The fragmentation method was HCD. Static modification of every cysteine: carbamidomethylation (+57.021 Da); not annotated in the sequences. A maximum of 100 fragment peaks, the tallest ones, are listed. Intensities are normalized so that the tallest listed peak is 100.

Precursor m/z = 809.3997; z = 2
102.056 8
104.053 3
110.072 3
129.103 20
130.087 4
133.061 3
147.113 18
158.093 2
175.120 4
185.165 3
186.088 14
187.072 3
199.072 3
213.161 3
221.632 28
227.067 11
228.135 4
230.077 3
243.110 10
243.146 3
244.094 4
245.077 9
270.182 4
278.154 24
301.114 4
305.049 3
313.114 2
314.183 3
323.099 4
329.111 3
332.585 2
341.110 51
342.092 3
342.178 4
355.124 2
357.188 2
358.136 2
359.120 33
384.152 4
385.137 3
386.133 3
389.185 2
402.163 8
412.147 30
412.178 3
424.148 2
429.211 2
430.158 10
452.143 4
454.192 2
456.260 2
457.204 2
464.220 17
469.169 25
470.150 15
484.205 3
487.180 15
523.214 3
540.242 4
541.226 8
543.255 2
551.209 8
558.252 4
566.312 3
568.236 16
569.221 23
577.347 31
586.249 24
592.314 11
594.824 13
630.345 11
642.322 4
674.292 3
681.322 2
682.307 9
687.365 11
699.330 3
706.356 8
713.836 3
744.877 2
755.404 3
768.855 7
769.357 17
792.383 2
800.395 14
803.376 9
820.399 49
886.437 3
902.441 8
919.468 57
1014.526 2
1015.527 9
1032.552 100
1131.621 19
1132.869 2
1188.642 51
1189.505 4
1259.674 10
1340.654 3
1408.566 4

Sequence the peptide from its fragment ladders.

The precursor, m/z 809.3997 with charge state 2+, has neutral mass 1616.785 Da.

From a start of water plus a proton (19.018), the y ions read from the C-terminal end:
y1 147.113: +128.095 = K
y2 278.154: +131.041 = M
y? 464.220: +186.066 = a gap that fits W, or A + D, or E + G (order open)
y? 592.314: +128.094 = K
y? 706.356: +114.042 = N
y? 820.399: +114.043 = N
y? 919.468: +99.069 = V
y? 1032.552: +113.084 = L/I
y? 1131.621: +99.069 = V
y? 1188.642: +57.021 = G
y? 1259.674: +71.032 = A
Step from the last y ion to MH+: 358.12 = a gap (residues unknown)

We read the b series from the N-terminus, starting from a proton (1.007):
b2 245.077: +244.070 = a gap that fits D + E, or M(+15.99) + P (order open)
b3 359.120: +114.043 = N
b4 430.158: +71.038 = A
b5 487.180: +57.022 = G
b6 586.249: +99.069 = V
b7 699.330: +113.081 = L/I
b? 1340.654: +641.324 = a gap (residues unknown)
Difference between MH+ less water and the last b ion: 259.13 = a gap that fits K + M (order open)

Putting the steps together: {244.070}NAGVLVNNK{186.066}MK. This is not a full sequence. L stands for leucine or isoleucine, which have the same mass.

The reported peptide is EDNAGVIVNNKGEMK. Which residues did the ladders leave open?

244.070 Da is ED, whose residues add up to 244.070.
186.066 Da is GE, whose residues add up to 186.064.
Calculated mass 1616.783 Da; observed 1616.785 Da.

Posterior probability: 99%
Identified fragments: a(1) = 102.056, M immonium = 104.053, y(1)-H2O = 129.103, y(1)-NH3 = 130.087, y(1) = 147.113, int NA-CO = 158.093, int VI-CO = 185.165, int NA = 186.088, int GE = 187.072, int VI = 213.161, b(2)-H2O = 227.067, int AGV = 228.135, int DN = 230.077, int NAG = 243.110, int NK = 243.146, b(2) = 245.077, int GVI = 270.182, y(2) = 278.154, int DNA = 301.114, b(3)-H2O = 341.110, b(3)-NH3 = 342.092, int NAGV = 342.178, int NNK = 357.188, int DNAG = 358.136, b(3) = 359.120, y(3)-H2O = 389.185, a(4) = 402.163, b(4)-H2O = 412.147, int NKGE = 429.211, b(4) = 430.158, int VNNK = 456.260, y(4) = 464.220, b(5)-H2O = 469.169, b(5)-NH3 = 470.150, b(5) = 487.180, a(6) = 558.252, y(10) 2+ = 566.312, b(6)-H2O = 568.236, b(6)-NH3 = 569.221, b(6) = 586.249, y(5) = 592.314, y(11) 2+ = 594.824, y(12) 2+ = 630.345, b(7)-H2O = 681.322, b(7)-NH3 = 682.307, y(13) 2+ = 687.365, b(7) = 699.330, y(6) = 706.356, y(14) 2+ = 744.877, p-H2O 2+ = 800.395, y(7)-NH3 = 803.376, y(7) = 820.399, y(8)-NH3 = 902.441, y(8) = 919.468, y(9)-NH3 = 1015.527, y(9) = 1032.552, y(10) = 1131.621, y(11) = 1188.642, y(12) = 1259.674, b(13) = 1340.654